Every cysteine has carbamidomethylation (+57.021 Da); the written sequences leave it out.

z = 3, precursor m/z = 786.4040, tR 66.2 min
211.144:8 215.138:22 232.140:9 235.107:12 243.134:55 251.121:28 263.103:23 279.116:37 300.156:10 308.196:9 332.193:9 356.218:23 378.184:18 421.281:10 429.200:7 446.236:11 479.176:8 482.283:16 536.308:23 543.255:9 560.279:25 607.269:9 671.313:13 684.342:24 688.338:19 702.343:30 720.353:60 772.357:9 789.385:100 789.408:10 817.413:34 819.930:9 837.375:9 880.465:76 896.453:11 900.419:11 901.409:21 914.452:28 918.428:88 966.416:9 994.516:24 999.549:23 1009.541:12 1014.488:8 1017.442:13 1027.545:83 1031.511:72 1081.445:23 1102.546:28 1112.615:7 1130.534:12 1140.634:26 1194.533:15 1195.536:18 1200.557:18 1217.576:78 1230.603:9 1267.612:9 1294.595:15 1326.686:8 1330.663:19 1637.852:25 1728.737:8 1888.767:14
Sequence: FDTDKLPPILN(deam)ALETQNNGQK (prob. 0.99)
Modified residues: deamidation on N11
Monoisotopic mass: 2356.1911 Da
Precursor error: -0.4 ppm
Cleavages seen: 15 of 20
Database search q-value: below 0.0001
Protein: ATP synthase subunit beta (SMACR_04164, A0A8S8ZKG8)
Taxon: Sordaria macrospora
Residues the ladder does not order: F1-D2, T3-D4, P8-I9, G19-K21
Annotated peaks: 211.144 internal LP; 215.138 internal LE-CO; 235.107 a2; 243.134 internal LE; 263.103 b2; 300.156 internal LN(deam)A; 308.196 internal LPP; 332.193 y3; 421.281 internal LPPI; 429.200 internal N(deam)ALE; 446.236 y4; 479.176 b4; 536.308 internal PPILN(deam); 543.255 y5-NH3; 560.279 y5; 607.269 b5; 671.313 y6-NH3; 688.338 y6; 702.343 b6-H2O; 720.353 b6; 772.357 y7-NH3; 789.385 y7; 817.413 b7; 896.453 b8-H2O; 900.419 y8-H2O; 901.409 y8-NH3; 918.428 y8; 999.549 a9; 1009.541 b9-H2O; 1014.488 y9-NH3; 1027.545 b9; 1031.511 y9; 1102.546 y10; 1140.634 b10; 1200.557 y11-NH3; 1217.576 y11; 1326.686 b12; 1330.663 y12; 1637.852 y15

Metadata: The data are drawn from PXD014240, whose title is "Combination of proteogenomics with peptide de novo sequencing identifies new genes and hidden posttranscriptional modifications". Species: Sordaria macrospora. Sample conditions: strain: R19027 (wild type); genotype: wild type; genome: PRJNA391581; material: mycelium; time: 7 days; medium: BMM liquid medium; method: trypsin digestion, pH 8. Cleavage enzyme: trypsin.